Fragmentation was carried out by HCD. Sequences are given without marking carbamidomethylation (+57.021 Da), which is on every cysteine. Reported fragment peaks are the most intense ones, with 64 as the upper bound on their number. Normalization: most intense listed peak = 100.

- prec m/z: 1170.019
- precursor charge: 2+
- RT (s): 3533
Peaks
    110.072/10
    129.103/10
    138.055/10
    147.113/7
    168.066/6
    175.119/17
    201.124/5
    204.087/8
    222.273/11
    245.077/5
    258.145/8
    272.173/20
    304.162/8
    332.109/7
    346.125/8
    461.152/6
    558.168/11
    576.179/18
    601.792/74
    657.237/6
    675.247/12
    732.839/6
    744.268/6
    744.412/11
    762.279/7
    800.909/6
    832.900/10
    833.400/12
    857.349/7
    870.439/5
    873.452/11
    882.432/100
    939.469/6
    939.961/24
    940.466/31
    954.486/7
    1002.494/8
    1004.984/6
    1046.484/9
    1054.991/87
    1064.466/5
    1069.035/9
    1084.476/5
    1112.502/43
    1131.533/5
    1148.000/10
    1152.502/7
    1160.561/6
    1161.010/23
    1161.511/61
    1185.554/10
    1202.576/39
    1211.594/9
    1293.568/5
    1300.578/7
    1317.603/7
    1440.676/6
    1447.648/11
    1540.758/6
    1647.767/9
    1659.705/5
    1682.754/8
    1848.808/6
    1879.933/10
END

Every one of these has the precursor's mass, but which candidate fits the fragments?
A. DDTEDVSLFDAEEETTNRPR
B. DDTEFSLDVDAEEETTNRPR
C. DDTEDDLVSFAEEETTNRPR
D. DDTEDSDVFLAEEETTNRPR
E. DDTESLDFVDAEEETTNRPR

DDTEDVSLFDAEEETTNRPR, labeled A. Matched ions (b and y): 19 for A, 14 for B, 15 for C, 15 for D and 14 for E.

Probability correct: 99%
Assignments: y15^2+ at 882.432; y18^2+ at 1054.991; y10^2+ at 601.792; precursor-NH3^2+ at 1161.511; y19^2+ at 1112.502; y10 at 1202.576; precursor-H2O^2+ at 1161.010; y2 at 272.173; b5 at 576.179; y1 at 175.119; b6 at 675.247; y14^2+ 13C at 833.400; b5-H2O at 558.168; y6 at 744.412; y7 at 873.452; y12-NH3 at 1447.648; y14^2+ at 832.900; y10-NH3 at 1185.554; y18-NH3^2+ at 1046.484; y14-NH3 at 1647.767; y8 at 1002.494; int. DTE at 346.125; y11-NH3 at 1300.578; y11 at 1317.603; b3 at 332.109; b8-H2O at 857.349; b7 at 762.279; y12^2+ at 732.839; b6-H2O at 657.237; b7-H2O at 744.268; b4 at 461.152; int. SL at 201.124; int. ED at 245.077; y9 at 1131.533